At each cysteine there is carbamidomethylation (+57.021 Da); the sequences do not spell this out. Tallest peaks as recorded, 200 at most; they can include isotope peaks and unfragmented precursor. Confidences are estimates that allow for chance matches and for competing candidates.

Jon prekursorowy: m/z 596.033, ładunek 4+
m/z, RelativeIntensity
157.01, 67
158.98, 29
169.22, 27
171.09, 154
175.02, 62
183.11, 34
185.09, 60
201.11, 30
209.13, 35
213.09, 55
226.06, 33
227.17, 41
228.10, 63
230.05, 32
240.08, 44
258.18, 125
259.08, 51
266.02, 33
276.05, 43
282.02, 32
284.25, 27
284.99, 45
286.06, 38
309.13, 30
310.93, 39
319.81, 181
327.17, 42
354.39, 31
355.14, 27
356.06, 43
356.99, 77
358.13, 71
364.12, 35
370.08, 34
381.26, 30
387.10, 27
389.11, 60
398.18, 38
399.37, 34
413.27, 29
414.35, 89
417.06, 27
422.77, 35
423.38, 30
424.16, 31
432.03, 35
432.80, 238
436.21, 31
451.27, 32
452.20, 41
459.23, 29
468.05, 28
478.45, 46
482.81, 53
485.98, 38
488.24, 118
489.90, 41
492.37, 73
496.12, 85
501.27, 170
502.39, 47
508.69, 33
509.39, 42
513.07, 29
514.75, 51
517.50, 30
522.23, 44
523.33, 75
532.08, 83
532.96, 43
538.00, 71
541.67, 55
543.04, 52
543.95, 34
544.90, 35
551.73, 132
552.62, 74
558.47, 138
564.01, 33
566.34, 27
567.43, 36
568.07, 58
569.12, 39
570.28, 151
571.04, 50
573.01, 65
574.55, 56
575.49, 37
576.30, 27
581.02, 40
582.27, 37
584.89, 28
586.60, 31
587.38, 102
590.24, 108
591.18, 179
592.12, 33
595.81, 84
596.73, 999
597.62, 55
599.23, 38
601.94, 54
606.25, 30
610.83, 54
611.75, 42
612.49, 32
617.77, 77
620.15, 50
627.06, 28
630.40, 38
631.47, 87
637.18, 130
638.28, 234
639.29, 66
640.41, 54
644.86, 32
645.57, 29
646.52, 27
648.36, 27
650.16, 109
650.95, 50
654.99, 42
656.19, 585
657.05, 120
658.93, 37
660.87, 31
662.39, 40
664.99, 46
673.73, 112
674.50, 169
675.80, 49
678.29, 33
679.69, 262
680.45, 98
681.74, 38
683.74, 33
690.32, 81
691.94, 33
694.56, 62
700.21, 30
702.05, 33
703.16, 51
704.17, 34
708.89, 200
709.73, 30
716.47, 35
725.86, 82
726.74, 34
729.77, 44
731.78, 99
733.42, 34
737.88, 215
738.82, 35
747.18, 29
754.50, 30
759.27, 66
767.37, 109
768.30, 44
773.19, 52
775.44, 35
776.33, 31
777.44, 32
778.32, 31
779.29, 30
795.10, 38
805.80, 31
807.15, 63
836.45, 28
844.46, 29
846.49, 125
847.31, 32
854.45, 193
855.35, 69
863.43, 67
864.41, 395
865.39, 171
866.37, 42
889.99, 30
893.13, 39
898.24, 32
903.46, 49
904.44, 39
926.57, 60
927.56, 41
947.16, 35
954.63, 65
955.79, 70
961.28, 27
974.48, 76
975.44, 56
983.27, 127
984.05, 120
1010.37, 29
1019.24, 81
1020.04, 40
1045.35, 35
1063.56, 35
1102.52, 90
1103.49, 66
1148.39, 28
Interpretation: GLSSAGGGSPHR(+10.01)EDAQPEHSASAR(+10.01)
Probability: 0.99
Close rivals: none close
Mods: a heavy SILAC label on R12 and a heavy SILAC label on R24; Formula: C82[13C]12H149N27[15N]8O37; Intensity explained: 29%; Organism: Homo sapiens
Assigned peaks:
* 185.09 = y1+
* 414.35 = y4+
* 501.27 = y5+
* 638.28 = y6+
* 319.81 = y6++
* 767.37 = y7+
* 864.41 = y8+
* 432.80 = y8++
* 854.45 = y15++
* 926.57 = y17++
* 656.19 = y19+++
* 1019.24 = y20++
* 679.69 = y20+++
* 708.89 = y21+++
* 171.09 = b2+
* 258.18 = b3+
* 538.00 = b12++
* 759.27 = b16++
* 570.28 = y15+++ or b8-NH3+
* 591.18 = p-H2O++++
* 502.39 = y5+ isotope
* 639.29 = y6+ isotope
* 768.30 = y7+ isotope
* 865.39 = y8+ isotope

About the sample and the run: Derived from Homo sapiens. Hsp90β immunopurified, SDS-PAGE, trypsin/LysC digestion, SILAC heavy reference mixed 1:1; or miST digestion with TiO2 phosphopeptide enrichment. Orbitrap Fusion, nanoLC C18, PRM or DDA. Acquisition instrument: Orbitrap Fusion. Fragment masses are of low resolution, good to about 0.5 m/z.